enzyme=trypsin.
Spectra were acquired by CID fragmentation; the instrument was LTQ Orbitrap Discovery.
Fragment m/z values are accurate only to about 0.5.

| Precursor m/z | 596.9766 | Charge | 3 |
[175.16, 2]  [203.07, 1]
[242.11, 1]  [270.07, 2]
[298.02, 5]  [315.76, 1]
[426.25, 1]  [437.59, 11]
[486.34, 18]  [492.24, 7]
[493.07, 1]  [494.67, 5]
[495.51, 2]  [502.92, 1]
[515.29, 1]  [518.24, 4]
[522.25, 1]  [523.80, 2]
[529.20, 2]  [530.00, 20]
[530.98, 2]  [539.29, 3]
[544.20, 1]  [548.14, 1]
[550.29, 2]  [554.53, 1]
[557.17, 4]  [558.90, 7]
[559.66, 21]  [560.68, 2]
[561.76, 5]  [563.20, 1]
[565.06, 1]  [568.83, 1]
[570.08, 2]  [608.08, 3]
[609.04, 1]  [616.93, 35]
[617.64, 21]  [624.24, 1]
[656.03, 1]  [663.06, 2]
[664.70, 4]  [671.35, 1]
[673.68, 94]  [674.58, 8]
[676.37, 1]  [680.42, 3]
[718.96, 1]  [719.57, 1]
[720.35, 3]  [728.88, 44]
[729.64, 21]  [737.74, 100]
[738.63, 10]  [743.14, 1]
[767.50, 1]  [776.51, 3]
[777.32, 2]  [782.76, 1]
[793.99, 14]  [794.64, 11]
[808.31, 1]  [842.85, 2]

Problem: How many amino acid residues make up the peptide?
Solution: Residues: 15.

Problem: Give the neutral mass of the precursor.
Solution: Taking the proton mass 1.00728 off the m/z and then multiplying by 3 gives 1787.908 Da.

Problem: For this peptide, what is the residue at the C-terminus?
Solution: The residue is arginine (R).

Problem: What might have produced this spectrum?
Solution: DSIQLDEDSERKVVR, 99%

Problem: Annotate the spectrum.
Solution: y7++ = 437.59, y8++ = 494.67, y9++ = 559.66, y10++ = 616.93, y11++ = 673.68, y12++ = 737.74, y12+++ = 492.24, y13++ = 793.99, y13+++ = 530.00, b5 = 557.17, y9-H2O++ = 550.29, b3-H2O = 298.02

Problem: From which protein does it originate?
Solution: Cullin-associated NEDD8-dissociated protein 2 (Cand2, Q6ZQ73), residues 37 to 51.

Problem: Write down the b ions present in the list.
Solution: b5.

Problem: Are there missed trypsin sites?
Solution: Count: 2. Location: after R11 and K12.

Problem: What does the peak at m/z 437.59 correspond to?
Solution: Peak at m/z 437.59, assigned y7++: the last 7 residues (SERKVVR), charge 2+.